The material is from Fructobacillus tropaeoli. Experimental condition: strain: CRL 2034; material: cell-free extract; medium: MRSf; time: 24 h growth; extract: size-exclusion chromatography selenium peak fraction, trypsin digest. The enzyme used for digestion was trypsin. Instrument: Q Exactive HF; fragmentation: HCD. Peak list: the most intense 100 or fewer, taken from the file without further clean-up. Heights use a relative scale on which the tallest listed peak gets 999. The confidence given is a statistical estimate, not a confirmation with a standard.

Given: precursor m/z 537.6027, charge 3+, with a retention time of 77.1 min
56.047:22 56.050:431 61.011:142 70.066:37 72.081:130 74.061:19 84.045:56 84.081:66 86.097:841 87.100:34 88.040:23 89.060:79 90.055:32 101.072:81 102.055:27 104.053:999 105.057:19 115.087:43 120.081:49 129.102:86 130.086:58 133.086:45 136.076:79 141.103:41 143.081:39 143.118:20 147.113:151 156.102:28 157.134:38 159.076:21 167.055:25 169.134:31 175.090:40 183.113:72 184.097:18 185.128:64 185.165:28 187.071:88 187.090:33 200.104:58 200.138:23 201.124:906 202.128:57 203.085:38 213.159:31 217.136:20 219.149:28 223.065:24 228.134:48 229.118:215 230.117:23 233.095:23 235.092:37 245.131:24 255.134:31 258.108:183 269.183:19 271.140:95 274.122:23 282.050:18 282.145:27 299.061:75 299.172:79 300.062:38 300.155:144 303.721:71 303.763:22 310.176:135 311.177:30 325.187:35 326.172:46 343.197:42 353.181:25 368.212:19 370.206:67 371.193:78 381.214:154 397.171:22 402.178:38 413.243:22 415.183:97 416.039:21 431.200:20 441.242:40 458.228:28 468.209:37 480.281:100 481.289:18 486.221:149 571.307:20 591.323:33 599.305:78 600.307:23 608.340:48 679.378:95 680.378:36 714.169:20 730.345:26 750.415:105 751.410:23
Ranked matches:
#1 DLADALMMAAQVAYK (secure, 99%)
Modified residues: none
Precursor mass error: +1.2 ppm
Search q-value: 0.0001
Order taken from the database: D1-L2
Annotated peaks: 72.08 immonium V | 74.06 y1++ | 84.05 immonium Q-NH3 | 84.08 immonium K-NH3 | 86.10 immonium L/I | 87.10 immonium L/I iso1 | 88.04 a1 | 101.07 immonium Q | 104.05 immonium M | 105.06 immonium M iso1 | 115.09 internal AA-CO | 129.10 y1-H2O | 130.09 y1-NH3 | 136.08 immonium Y | 143.08 internal AA | 147.11 y1 | 157.13 internal LA-CO | 159.08 internal AD-CO | 175.09 internal MA-CO | 185.13 internal LA | 187.07 internal AD | 200.10 internal AQ | 200.14 internal QV-CO | 201.12 a2 | 202.13 a2 iso1 | 203.09 internal MA | 217.14 internal LM-CO | 228.13 internal QV | 229.12 b2 | 245.13 internal LM | 258.11 internal ADA | 271.14 internal AAQ | 274.12 internal MAA | 282.15 b3-H2O | 299.17 internal AQV | 300.16 b3 | 310.18 y2 | 311.18 y2 iso1 | 370.21 internal AAQV | 371.19 internal LADA | 381.21 y3 | 397.17 b4-H2O | 402.18 internal MAAQ | 415.18 b4 | 458.23 a5 | 468.21 b5-H2O | 480.28 y4 | 481.29 y4 iso1 | 486.22 b5 | 571.31 a6 | 599.31 b6 | 600.31 b6 iso1 | 608.34 y5 | 679.38 y6 | 680.38 y6 iso1 | 730.35 b7 | 750.42 y7